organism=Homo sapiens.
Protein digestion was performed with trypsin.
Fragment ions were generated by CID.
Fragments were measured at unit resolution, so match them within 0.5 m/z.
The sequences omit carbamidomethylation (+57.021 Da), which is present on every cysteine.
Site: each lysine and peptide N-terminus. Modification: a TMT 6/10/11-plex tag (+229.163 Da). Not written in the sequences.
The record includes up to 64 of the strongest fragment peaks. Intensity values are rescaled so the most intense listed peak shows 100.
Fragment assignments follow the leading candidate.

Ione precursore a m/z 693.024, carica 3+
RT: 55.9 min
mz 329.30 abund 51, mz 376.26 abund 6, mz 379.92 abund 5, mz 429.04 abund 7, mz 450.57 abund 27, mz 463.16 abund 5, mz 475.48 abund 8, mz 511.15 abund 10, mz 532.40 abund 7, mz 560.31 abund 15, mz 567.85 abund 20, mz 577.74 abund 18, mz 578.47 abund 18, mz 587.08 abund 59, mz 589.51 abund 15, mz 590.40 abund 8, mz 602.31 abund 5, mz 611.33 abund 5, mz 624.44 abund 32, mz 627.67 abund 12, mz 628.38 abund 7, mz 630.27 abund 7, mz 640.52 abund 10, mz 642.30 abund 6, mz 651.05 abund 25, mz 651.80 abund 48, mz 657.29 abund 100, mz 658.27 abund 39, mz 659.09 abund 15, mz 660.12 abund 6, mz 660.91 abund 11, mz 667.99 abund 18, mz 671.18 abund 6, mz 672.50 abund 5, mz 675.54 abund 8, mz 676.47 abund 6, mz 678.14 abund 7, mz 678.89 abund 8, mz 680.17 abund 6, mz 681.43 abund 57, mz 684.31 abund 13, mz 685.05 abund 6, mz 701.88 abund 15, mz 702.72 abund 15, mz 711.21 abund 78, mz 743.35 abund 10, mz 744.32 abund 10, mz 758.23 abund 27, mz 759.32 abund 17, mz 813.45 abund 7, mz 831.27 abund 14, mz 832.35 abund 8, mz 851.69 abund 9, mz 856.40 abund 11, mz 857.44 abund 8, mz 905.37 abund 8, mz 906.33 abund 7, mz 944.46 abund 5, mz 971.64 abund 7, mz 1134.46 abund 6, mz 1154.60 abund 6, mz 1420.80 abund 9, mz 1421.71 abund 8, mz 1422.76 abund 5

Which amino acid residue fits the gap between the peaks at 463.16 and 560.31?
That is a gap of 97.15, so it matches proline (P) (residue mass 97.05).

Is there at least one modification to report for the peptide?
None to report.

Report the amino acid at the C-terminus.
Arginine (R).

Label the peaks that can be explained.
463.16 [y3 +CQR], 560.31 [y4 +P], 657.29 [y5 +P], 758.23 [y6 +T], 379.92 [y6++], 905.37 [y7 +F], 611.33 [y10++ +DNS], 667.99 [y11++ +L], 831.27 [y14++ +DVL], 329.30 [b1 +V], 630.27 [b4 +SDV], 743.35 [b5 +L], 856.40 [b6 +L], 971.64 [b7 +D], 587.08 [b9++ +NS], 1420.80 [b11 +FT], 711.21 [b11++], 1154.60 [b9-H2O], 577.74 [b9-H2O++], 701.88 [b11-H2O++], 658.27 [y5 iso1], 759.32 [y6 iso1], 857.44 [b6 iso1], 1421.71 [b11 iso1]

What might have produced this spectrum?
VSDVLLDNSFTPPCQR, 99%

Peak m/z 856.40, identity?
The peak at m/z 856.40 comes from b6, that is, the first 6 residues (VSDVLL), charge 1+.

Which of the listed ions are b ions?
b1, b4, b5, b6, b7, b9 and b11.

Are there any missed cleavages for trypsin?
No.

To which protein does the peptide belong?
Acetyl-CoA carboxylase 1 (ACACA, Q13085), residues 1217 to 1232.